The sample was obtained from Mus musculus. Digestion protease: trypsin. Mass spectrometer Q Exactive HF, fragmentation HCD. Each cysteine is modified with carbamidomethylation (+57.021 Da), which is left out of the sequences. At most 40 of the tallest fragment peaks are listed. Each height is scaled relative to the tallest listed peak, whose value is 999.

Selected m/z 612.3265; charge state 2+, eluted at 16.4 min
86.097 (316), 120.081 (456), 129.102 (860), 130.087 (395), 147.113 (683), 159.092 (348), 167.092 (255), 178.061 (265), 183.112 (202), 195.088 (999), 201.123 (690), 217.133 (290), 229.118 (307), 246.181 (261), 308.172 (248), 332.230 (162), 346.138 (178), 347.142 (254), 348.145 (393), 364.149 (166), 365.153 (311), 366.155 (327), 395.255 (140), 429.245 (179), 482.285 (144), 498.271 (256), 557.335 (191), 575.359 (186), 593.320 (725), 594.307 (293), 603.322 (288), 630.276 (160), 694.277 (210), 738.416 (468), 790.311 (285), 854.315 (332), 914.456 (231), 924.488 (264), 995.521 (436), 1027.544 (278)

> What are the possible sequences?
EVAWYKDGKK 99%

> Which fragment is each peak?
147.113 (y1), 332.230 (y3), 575.359 (y5), 738.416 (y6), 924.488 (y7), 995.521 (y8), 498.271 (y8^2), 229.118 (b2), 129.102 (y1-H2O), 130.087 (y1-NH3), 429.245 (y4-H2O), 557.335 (y5-H2O), 201.123 (a2), 603.322 (precursor-H2O^2), 159.092 (W immonium)

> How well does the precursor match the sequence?
A theoretical m/z of 612.3246 puts the error at +3.1 ppm.

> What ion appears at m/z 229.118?
Ion b2 is the peak at m/z 229.118: the first 2 residues (EV), charge 1+.

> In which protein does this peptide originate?
Titin (Ttn, A2ASS6), residues 34537 to 34546.

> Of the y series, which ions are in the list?
y1, y3, y5, y6, y7 and y8.